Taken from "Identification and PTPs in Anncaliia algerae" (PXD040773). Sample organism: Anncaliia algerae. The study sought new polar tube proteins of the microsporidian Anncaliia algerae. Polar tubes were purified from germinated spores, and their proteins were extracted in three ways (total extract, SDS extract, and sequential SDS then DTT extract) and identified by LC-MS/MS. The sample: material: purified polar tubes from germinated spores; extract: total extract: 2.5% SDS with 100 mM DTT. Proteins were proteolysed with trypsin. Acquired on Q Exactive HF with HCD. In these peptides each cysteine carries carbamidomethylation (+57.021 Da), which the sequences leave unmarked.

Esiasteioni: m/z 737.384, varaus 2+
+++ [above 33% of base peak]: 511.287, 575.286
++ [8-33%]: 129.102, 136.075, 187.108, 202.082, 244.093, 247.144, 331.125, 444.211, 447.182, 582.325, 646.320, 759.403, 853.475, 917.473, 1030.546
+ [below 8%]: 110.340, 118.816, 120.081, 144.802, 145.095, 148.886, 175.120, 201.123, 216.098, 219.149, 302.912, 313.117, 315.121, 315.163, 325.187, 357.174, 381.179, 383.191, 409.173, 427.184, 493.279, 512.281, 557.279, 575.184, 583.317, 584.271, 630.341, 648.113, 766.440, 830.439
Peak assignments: 575.286: y5, 511.287: y5-CH4SO, 646.320: y6, 444.211: b4, 331.125: int(SNE), 244.093: int(NE), 853.475: y9-CH4SO, 917.473: y9, 129.102: y1-H2O, 582.325: y6-CH4SO, 202.082: int(SN), 1030.546: y10, 759.403: y7, 427.184: b4-NH3, 557.279: y5-H2O, 357.174: int(NEL), 381.179: y3, 201.123: b2, 766.440: y8-CH4SO, 315.163: b3, 216.098: int(NE-CO), 830.439: y8
Match: ISNELSALAPPSM[+15.9949]K (prob. 0.99)
Theoretical neutral mass: 1472.7545 Da
Bond coverage: 9 of 13
Residues the ladder does not order: I1-S2, S12-K14